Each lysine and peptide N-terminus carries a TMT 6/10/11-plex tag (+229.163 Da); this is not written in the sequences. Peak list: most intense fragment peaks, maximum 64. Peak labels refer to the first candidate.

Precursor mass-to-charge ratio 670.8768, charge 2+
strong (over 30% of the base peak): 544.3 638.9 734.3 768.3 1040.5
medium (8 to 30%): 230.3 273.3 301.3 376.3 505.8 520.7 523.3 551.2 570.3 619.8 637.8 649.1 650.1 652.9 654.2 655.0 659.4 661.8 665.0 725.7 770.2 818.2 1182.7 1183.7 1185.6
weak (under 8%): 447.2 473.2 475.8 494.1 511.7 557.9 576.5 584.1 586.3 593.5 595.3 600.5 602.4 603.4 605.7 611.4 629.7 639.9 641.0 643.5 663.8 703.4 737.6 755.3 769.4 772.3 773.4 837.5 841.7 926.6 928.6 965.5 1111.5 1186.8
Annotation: 376.3 [y1 +K] | 523.3 [y2 +F] | 654.2 [y3 +M] | 755.3 [y4 +T] | 1040.5 [y7 +PGM] | 520.7 [y7++] | 301.3 [b1 +A] | 586.3 [b4 +PGM] | 818.2 [b6 +TM] | 965.5 [b7 +F] | 273.3 [a1] | 659.4 [a5] | 661.8 [parent-H2O++]
ID: APGMTMFK (0.95)
Molecular formula: C55[13C]8H103N11[15N]2O14S2; Monoisotopic mass: 1339.7398 Da; Precursor error: -0.6 ppm; Bonds covered: 5 of 7; Precursor neutral mass: 1339.739 Da

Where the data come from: Enzymatic digestion was performed using trypsin. Measured on Orbitrap Fusion Lumos (CID). MS2 resolution: low (0.5 m/z tolerance).